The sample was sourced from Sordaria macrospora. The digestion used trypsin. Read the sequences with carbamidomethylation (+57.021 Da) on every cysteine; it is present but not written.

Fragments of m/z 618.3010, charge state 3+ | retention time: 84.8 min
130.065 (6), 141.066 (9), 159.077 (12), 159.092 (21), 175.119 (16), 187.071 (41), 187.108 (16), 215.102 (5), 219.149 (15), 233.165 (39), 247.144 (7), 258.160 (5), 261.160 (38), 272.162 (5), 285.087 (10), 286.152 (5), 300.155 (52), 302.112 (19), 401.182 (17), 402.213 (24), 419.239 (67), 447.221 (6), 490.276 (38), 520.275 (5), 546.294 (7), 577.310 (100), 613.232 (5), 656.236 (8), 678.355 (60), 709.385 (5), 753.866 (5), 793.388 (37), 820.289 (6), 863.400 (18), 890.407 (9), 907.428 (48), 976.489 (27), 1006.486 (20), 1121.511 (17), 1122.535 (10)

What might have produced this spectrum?
GELFVWDVNDTSAPFR (confident)

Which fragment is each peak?
y5 = 577.31 | y3 = 419.24 | y6 = 678.36 | b3 = 300.16 | y8 = 907.43 | b2 = 187.07 | internal LF-CO = 233.17 | internal LF = 261.16 | y4 = 490.28 | y7 = 793.39 | y3-NH3 = 402.21 | immonium W = 159.09 | y9 = 1006.49 | internal WD = 302.11 | internal VWD = 401.18 | y10 = 1121.51 | y1 = 175.12 | internal DV-CO = 187.11 | internal FV-CO = 219.15 | a2 = 159.08 | y8-NH3 = 890.41 | b5 = 546.29 | internal FV = 247.14 | b4 = 447.22 | a3 = 272.16 | internal DV = 215.10